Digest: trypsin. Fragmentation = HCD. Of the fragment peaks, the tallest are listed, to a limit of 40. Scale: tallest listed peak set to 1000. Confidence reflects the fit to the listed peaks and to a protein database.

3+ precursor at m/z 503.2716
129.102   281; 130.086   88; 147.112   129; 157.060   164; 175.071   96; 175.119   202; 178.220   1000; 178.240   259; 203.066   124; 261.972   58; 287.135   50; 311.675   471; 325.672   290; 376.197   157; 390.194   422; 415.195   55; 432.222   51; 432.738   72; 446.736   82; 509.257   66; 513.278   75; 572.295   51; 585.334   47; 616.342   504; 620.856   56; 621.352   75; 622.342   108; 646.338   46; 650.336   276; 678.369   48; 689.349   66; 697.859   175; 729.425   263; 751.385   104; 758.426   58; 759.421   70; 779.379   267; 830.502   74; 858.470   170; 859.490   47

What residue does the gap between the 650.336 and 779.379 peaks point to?
Between the peaks lies a gap of 129.043, matching glutamate (E), for which the residue mass is 129.043.

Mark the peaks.
175.12 y1
287.14 y2-NH3
325.67 b5++
390.19 b6++
415.20 y3-NH3
432.22 y3
446.74 b7++
513.28 b4
616.34 y5
622.34 a5
650.34 b5
689.35 y11-NH3++
697.86 y11++
729.43 y6
751.39 a6
779.38 b6
858.47 y7

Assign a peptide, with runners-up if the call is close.
INREHEILAQER
Reliability: firm, 99%
Could also be: -

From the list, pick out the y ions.
y1, y3, y5, y6, y7 and y11.

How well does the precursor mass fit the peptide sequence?
From the calculated m/z, 503.2707, an error of +1.8 ppm follows.

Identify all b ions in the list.
b4, b5, b6 and b7.

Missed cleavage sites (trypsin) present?
1 altogether: after R3.